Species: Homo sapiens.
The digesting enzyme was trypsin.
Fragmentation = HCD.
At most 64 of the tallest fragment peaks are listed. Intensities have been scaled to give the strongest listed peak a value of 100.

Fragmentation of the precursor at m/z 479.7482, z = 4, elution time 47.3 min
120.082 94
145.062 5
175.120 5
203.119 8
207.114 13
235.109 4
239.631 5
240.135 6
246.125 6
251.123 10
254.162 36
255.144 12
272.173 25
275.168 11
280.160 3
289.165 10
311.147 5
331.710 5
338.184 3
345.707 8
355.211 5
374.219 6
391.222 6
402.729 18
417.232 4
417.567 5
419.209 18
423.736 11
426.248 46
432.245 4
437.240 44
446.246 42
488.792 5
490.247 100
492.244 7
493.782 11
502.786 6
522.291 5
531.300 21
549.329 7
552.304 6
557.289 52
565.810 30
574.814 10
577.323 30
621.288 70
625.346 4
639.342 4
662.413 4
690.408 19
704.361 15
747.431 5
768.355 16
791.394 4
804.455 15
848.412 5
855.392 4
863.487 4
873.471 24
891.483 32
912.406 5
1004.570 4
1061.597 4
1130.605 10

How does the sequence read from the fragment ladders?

The neutral mass calculated from the precursor m/z 479.7482 and charge 4+ is 1914.964 Da.

Here is the y series, read from the C-terminus and starting from water plus a proton (19.018):
y1 175.120: +156.102 = R
y2 272.173: +97.053 = P
y3 419.209: +147.036 = M(+15.99)
y4 490.247: +71.038 = A
y5 621.288: +131.041 = M
y6 768.355: +147.067 = F
y7 855.392: +87.037 = S
y8 912.406: +57.014 = G
From the last y ion up to MH+: 1003.56 = residues left unassigned

b ions read from the N-terminal end; the starting point is a proton (1.007):
b2 254.162: +253.155 = a gap, perhaps P + R
b3 391.222: +137.060 = H
b5 577.323: +186.101 = a gap, perhaps S + V
b6 690.408: +113.085 = L/I
b7 747.431: +57.023 = G
b8 804.455: +57.024 = G
b9 891.483: +87.028 = S
b10 1004.570: +113.087 = L/I
b11 1061.597: +57.027 = G

Combined: {253.155}H{186.101}LGGSLGSFMAM[Oxidation]PR. These steps give only the mass of each gap. I and L are not distinguished.

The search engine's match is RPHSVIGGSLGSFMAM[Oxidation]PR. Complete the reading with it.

- RP: calculated 253.154, observed 253.155
- SV: calculated 186.100, observed 186.101
The whole peptide comes to 1914.956 Da, against 1914.964 measured.

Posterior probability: 0.99
Explained peaks:
imm(F)	120.082
internal GS	145.062
y1	175.120
internal SF-CO	207.114
internal SF	235.109
b4^2+	239.631
b2	254.162
y2-NH3	255.144
y2	272.173
b5-H2O^2+	280.160
b5^2+	289.165
y5^2+	311.147
b6^2+	345.707
y3-CH4SO	355.211
b7^2+	374.219
b3	391.222
b8^2+	402.729
y3	419.209
y4-CH4SO	426.248
b9-H2O^2+	437.240
b9^2+	446.246
y4	490.247
b10-H2O^2+	493.782
b10^2+	502.786
b11-H2O^2+	522.291
b11^2+	531.300
a5	549.329
y5-CH4SO	557.289
b12-H2O^2+	565.810
b12^2+	574.814
b5	577.323
y5	621.288
b13-H2O^2+	639.342
a6	662.413
b6	690.408
y6-CH4SO	704.361
b7	747.431
y6	768.355
y7-CH4SO	791.394
b8	804.455
y8-CH4SO	848.412
y7	855.392
a9	863.487
b9-H2O	873.471
b9	891.483
y8	912.406
b10	1004.570
b11	1061.597
b12-H2O	1130.605